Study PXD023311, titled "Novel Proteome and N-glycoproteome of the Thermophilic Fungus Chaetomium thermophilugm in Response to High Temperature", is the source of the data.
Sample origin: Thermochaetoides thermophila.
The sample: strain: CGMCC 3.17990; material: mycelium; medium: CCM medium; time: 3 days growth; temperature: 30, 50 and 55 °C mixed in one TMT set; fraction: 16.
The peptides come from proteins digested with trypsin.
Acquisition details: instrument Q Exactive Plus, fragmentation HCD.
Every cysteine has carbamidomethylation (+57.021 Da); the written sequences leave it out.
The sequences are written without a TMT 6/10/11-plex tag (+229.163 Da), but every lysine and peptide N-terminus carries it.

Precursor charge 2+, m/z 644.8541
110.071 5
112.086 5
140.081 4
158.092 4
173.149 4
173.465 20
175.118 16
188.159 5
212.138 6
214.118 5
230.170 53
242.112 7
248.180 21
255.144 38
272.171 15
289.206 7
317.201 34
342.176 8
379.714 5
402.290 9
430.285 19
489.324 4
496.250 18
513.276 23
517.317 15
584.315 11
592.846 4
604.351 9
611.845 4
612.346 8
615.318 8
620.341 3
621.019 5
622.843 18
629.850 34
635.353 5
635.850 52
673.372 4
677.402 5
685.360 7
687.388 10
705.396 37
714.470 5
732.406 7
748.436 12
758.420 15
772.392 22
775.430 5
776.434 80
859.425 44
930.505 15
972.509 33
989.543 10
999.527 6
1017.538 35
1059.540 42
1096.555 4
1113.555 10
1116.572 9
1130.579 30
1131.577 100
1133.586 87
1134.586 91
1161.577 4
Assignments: y1 +R 175.12 | y2 +P 272.17 | y5 +PGS 513.28 | y6 +A 584.32 | y7 +T 685.36 | y8 +S 772.39 | y9 +S 859.43 | y10 +L 972.51 | b1 +S 317.20 | b2 +L 430.29 | b3 +S 517.32 | b4 +S 604.35 | b5 +T 705.40 | b6 +A 776.43 | b8 +PG 930.51 | b9 +S 1017.54 | y1-NH3 158.09 | y2-NH3 255.14 | y3-NH3 342.18 | y5-NH3 496.25 | b5-H2O 687.39 | b6-H2O 758.42 | b9-H2O 999.53 | a1 289.21 | a2 402.29 | a3 489.32 | a5 677.40 | a6 748.44 | a9 989.54 | precursor-H2O 2+ 635.85 | int PGS 242.11 | imm. R-NH3 112.09 | intact tag 230.17
Candidate: SLSSTAPGSPR, probability 0.99
Formula: C51[13C]4H94N15[15N]O19
Matched intensity: 55%
Bond coverage: 9 of 10
Neutral mass: 1287.694 Da
Order taken from the database: P7-G8